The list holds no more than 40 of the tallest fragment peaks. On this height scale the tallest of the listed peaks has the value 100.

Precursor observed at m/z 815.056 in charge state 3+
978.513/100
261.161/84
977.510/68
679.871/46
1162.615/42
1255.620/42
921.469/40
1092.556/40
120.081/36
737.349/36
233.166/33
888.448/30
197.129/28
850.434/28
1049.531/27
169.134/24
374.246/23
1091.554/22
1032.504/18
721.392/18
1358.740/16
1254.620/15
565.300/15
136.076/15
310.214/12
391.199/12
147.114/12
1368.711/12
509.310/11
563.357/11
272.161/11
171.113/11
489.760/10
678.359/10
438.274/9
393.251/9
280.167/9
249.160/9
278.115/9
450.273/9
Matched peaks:
- 888.448: y8
- 120.081: imm F
Peptide candidates:
- VDGETM[Oxidation]IIM[Oxidation]DSFALPVEGTETR - toss-up

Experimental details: This one is from Homo sapiens. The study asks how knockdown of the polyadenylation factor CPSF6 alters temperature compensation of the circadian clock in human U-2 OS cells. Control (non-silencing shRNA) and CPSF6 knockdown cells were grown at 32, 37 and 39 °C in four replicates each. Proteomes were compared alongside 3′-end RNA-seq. Digest: trypsin. Instrument used: Q Exactive HF. Fragmentation used: HCD.